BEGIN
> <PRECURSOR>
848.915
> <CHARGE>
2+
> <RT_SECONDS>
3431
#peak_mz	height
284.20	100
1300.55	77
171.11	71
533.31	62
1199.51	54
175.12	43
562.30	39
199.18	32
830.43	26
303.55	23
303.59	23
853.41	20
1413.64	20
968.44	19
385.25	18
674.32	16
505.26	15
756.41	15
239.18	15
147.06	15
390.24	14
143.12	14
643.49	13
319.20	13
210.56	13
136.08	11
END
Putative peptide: AVLITGC[Propionamide]DSGFGN[Deamidated]ATAK
How sure: 95%
PTMs: propionamide on C7 and deamidation on N13
Molecular formula: C72H117N19O26S
Calculated mass: 1695.8138 Da
Bond coverage: 9 of 16
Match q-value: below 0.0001
Protein: 11-beta-hydroxysteroid dehydrogenase type 2 (HSD11B2, O77667)
Species: Bos taurus
Order not fixed by the main ion series: A1-V2, G6-C7, S9-G12, T15-K17
Peak assignments: {"y3": 319.20, "y4": 390.24, "y5": 505.26, "y9": 853.41, "y10": 968.44, "y12": 1199.51, "y13": 1300.55, "y14": 1413.64, "b2": 171.11, "b3": 284.20, "a2": 143.12, "int. LITG": 385.25}

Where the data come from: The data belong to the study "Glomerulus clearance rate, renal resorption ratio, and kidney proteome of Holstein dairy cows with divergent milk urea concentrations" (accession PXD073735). Biological source: Bos taurus. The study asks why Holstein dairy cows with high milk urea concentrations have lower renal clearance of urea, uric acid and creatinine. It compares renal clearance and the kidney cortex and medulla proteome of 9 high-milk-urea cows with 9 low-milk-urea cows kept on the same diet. The sample: strain: German Holstein; material: kidney cortex and medulla; medium: total mixed ration, 15% crude protein. The protease here was trypsin. Instrument = Q Exactive HF.